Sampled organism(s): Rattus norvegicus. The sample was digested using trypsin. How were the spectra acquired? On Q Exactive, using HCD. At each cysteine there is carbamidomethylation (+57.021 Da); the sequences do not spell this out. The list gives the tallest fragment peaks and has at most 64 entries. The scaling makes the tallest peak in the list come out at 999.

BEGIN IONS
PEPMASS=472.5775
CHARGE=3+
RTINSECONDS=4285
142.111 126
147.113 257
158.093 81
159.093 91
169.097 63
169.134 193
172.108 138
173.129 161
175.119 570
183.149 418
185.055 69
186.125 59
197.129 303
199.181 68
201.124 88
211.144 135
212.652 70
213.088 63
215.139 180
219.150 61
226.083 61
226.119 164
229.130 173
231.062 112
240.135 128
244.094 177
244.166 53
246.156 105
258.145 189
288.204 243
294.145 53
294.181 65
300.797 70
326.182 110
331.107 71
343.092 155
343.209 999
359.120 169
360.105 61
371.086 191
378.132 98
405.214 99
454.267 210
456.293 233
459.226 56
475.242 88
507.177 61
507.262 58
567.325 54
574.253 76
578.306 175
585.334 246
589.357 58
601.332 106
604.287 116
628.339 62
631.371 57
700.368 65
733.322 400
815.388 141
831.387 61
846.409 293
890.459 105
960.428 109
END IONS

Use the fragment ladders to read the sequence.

Precursor m/z = 472.5775, charge = 3+, neutral mass = 1414.711 Da.

y series read C-terminus first; origin at water plus a proton (19.018):
y1 175.119: +156.101 = R
y2 246.156: +71.037 = A
y3 343.209: +97.053 = P
y4 456.293: +113.084 = L/I
y5 585.334: +129.041 = E
y6 700.368: +115.034 = D
y7 815.388: +115.020 = tentatively D
Subtracting the last y ion from MH+: 600.33 = a gap (residues unknown)

b series, reading in from the N-terminus, initial value a proton (1.007):
b2 258.145: +257.138 = a gap, perhaps E + K, or R + T
b4 454.267: +196.122 = a gap, perhaps P + V
b5 601.332: +147.065 = F
b7 831.387: +230.055 = tentatively D + D
b8 960.428: +129.041 = E

Putting the steps together: (257.138 Da)(196.122 Da)F(115.020 Da)DELPAR. This is not a full sequence. Mass does not tell L from I, so L stands for either.

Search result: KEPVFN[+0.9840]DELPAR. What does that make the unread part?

257.138: KE, 257.138 by calculation
196.122: PV, 196.121 by calculation
115.020: N[+0.9840], 115.027 by calculation
The peptide's calculated mass is 1414.709 Da.

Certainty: very high
Annotated peaks: 158.093 y1-NH3; 169.097 b3-H2O^2+; 172.108 y3^2+; 175.119 y1; 229.130 y2-NH3; 240.135 b2-H2O; 246.156 y2; 258.145 b2; 326.182 y3-NH3; 343.209 y3; 360.105 int(N[+0.9840]DE); 378.132 int(FN[+0.9840]D); 454.267 b4; 456.293 y4; 459.226 int(PVFN[+0.9840]); 567.325 y5-H2O; 574.253 int(PVFN[+0.9840]D); 585.334 y5; 601.332 b5; 700.368 y6; 815.388 y7; 831.387 b7; 960.428 b8